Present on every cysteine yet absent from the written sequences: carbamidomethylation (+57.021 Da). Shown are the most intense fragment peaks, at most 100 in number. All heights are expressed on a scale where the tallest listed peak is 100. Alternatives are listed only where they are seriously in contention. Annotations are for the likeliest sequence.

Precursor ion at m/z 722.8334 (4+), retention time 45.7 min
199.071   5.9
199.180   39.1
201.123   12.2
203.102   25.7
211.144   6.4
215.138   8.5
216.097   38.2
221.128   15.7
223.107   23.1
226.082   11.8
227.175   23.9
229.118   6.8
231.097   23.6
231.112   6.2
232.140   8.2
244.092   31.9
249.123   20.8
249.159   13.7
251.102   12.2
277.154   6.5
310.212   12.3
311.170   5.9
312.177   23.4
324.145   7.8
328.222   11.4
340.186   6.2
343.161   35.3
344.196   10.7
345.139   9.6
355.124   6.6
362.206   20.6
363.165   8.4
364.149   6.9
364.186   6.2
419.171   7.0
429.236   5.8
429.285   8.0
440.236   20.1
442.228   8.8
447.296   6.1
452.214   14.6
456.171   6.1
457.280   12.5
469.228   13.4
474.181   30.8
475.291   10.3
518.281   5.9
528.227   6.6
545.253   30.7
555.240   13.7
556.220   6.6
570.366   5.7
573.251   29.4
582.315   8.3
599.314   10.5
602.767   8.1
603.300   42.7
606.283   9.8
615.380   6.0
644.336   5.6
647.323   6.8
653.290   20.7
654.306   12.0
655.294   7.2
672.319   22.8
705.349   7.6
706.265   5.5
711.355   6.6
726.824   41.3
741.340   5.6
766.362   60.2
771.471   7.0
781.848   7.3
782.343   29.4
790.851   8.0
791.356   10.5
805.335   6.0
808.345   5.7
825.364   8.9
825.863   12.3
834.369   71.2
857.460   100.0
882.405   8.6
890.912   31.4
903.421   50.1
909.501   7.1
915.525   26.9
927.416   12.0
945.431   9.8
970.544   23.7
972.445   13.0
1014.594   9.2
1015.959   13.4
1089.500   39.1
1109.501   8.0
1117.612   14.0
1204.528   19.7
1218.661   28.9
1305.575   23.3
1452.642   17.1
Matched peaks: y2+ +HR 312.177, y3+ +Q 440.236, y4+ +Y 603.300, y5+ +Y 766.362, y6+ +H 903.421, y6++ 452.214, y7+ +W 1089.500, y7++ 545.253, y8+ +D 1204.528, y8++ 602.767, y9+ +T 1305.575, y9++ 653.290, y10+ +F 1452.642, y10++ 726.824, y11++ +Q 790.851, y12++ +S 834.369, y13++ +L 890.912, y14++ +Y 972.445, y15++ +S 1015.959, b2+ +TE 231.097, b3+ +N 345.139, b4+ +E 474.181, b5+ +V 573.251, b6+ +V 672.319, b8+ +WS 945.431, y11-H2O++ 781.848, y11-NH3++ 782.343, y12-H2O++ 825.364, y12-NH3++ 825.863, y13-NH3++ 882.405, b4-H2O+ 456.171, b5-H2O+ 555.240, b5-NH3+ 556.220, b6-H2O+ 654.306, b6-NH3+ 655.294, b8-H2O+ 927.416, a2+ 203.102, int. LS 201.123, int. SQ 216.097, int. FT-CO 221.128, int. SY-CO 223.107, int. EN-H2O 226.082, int. EV 229.118, int. FT-H2O 231.112, int. EN 244.092, int. FT 249.123, int. YL-CO 249.159, int. SY 251.102, int. YL 277.154, int. WH 324.145, int. NEV 343.161, int. SQF 363.165, int. FTD 364.149, int. SYL 364.186, int. NEVV 442.228, y11++ isotope 791.356
Top candidate: TENEVVWSYLSQFTDWHYYQHR (0.99)
Modifications: none
Calculated mass: 2887.2990 Da
Precursor mass error: +1.9 ppm
Intensity explained: 67%
Backbone bonds with an ion: 19 of 21
Organism: Coprothermobacter proteolyticus

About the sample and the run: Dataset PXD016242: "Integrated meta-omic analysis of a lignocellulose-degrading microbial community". Experimental condition: organism: SEM1b microbial consortium (Ruminiclostridium thermocellum, Coprothermobacter proteolyticus, Methanothermobacter thermautotrophicus and others); material: cells from culture; medium: spruce cellulose medium; time: 18 h. Digestion of the proteins employed trypsin. Tandem mass spectra were obtained on Q Exactive by means of HCD fragmentation.